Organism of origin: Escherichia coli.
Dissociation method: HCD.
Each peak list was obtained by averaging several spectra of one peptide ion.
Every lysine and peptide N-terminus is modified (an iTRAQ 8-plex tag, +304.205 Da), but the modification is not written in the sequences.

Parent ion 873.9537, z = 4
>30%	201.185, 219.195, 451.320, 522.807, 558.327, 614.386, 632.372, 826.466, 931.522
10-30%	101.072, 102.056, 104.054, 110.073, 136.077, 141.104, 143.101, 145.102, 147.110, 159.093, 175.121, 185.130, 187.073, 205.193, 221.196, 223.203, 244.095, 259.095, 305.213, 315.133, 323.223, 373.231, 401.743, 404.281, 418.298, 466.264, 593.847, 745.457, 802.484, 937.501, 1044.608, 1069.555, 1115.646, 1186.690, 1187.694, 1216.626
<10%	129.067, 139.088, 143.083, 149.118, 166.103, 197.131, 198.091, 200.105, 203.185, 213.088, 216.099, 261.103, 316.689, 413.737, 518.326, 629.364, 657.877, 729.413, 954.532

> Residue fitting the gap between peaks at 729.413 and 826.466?
Observed difference: 97.053. Matching residue: proline (P). Residue mass: 97.053.

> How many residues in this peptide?
Length: 28 residues.

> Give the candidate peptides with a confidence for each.
VNNIGEIAAAGADMFVAGSAIFDQPDYK (very strong)

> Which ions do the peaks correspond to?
{"y1": 451.320, "y2": 614.386, "y3": 729.413, "y4": 826.466, "y4²⁺": 413.737, "y5": 954.532, "y6": 1069.555, "y7": 1216.626, "b1": 404.281, "b2": 518.326, "b3": 632.372, "b4": 745.457, "b5": 802.484, "b6": 931.522, "b7": 1044.608, "b8": 1115.646, "b9": 1186.690, "y5-NH3": 937.501, "internal-AG": 129.067, "internal-AA": 143.083, "internal-IA": 185.130, "internal-GE": 187.073, "internal-AGS-H2O": 198.091, "internal-AAG": 200.105, "internal-PD": 213.088, "internal-AGS": 216.099, "internal-DQ": 244.095, "internal-AGAD": 315.133, "Imm-Q": 101.072, "Imm-E": 102.056, "Imm-M": 104.054, "Imm-Y": 136.077, "tag ion": 305.213, "b9+i": 1187.694}

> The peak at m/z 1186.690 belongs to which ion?
m/z 1186.690 is labelled b9, which refers to the first 9 residues (VNNIGEIAA), charge 1+.

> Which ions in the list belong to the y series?
y1, y2, y3, y4, y5, y6 and y7.

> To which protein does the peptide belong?
Ribulose-phosphate 3-epimerase (rpe, P0AG07), residues 182 to 209.

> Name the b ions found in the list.
b1, b2, b3, b4, b5, b6, b7, b8 and b9.